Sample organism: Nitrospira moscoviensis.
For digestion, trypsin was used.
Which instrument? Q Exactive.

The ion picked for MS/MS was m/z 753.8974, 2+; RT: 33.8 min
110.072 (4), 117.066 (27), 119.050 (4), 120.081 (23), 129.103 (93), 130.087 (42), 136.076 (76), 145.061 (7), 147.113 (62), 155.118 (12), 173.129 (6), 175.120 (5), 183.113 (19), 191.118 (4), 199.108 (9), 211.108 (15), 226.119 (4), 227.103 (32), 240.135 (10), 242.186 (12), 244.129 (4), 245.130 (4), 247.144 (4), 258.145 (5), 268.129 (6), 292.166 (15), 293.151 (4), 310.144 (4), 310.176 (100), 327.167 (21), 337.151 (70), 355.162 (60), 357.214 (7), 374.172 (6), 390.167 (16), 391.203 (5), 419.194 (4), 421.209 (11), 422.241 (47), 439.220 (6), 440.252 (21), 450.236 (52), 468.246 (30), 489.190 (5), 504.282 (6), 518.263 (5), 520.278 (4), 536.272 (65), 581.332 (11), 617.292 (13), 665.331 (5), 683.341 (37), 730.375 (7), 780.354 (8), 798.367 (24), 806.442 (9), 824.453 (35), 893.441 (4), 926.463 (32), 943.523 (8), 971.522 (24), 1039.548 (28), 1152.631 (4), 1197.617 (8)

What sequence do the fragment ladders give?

The precursor m/z of 753.8974 at charge 2+ translates to a neutral mass of 1505.780 Da.

y ions in order from the C-terminus, measured from water plus a proton (19.018):
y1 147.113: +128.095 = K
y2 310.176: +163.063 = Y
y3 439.220: +129.044 = E
y4 536.272: +97.052 = P
y5 683.341: +147.069 = F
y6 798.367: +115.026 = D
y7 926.463: +128.096 = K
y8 1039.548: +113.085 = L/I
y9 1152.631: +113.083 = L/I
Remaining mass between the last y ion and MH+: 354.16 = a gap, left open

b fragments, read from the N-terminus, starting with one proton (1.007):
b(n) 211.108: +210.101 = a gap, left open
b(n) 268.129: +57.021 = G
b(n) 355.162: +87.033 = S
b(n) 468.246: +113.084 = L/I
b(n) 581.332: +113.086 = L/I
b(n) 824.453: +243.121 = possibly D + K, or R + S (order not shown)
b(n) 971.522: +147.069 = F
b(n) 1197.617: +226.095 = possibly E + P (order not shown)
Gap from the last b ion to MH+ - H2O: 291.16 = possibly K + Y (order not shown)

From these steps alone: [gap 210.101]GSLLKDFPEYK. L = Leu or Ile.

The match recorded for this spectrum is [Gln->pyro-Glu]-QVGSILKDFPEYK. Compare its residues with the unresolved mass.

210.101: [Gln->pyro-Glu]-QV, 210.100 by calculation
Total: 1505.777 Da calculated, 1505.780 Da from the precursor.

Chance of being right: 0.99
Ion assignments: 117.066 = internal GS-CO | 120.081 = imm(F) | 129.103 = y1-H2O | 130.087 = y1-NH3 | 136.076 = imm(Y) | 145.061 = internal GS | 147.113 = y1 | 183.113 = a2 | 199.108 = internal PE-CO | 211.108 = b2 | 227.103 = internal PE | 240.135 = a3 | 242.186 = internal LK | 244.129 = internal KD | 245.130 = internal FP | 258.145 = internal GSI | 268.129 = b3 | 292.166 = y2-H2O | 293.151 = y2-NH3 | 310.176 = y2 | 327.167 = a4 | 337.151 = b4-H2O | 355.162 = b4 | 357.214 = internal LKD | 374.172 = internal FPE | 390.167 = internal PEY | 421.209 = y3-H2O | 439.220 = y3 | 440.252 = a5 | 450.236 = b5-H2O | 468.246 = b5 | 504.282 = internal LKDF | 518.263 = y4-H2O | 520.278 = y8 2+ | 536.272 = y4 | 581.332 = b6 | 665.331 = y5-H2O | 683.341 = y5 | 780.354 = y6-H2O | 798.367 = y6 | 806.442 = b8-H2O | 824.453 = b8 | 926.463 = y7 | 943.523 = a9 | 971.522 = b9 | 1039.548 = y8 | 1152.631 = y9 | 1197.617 = b11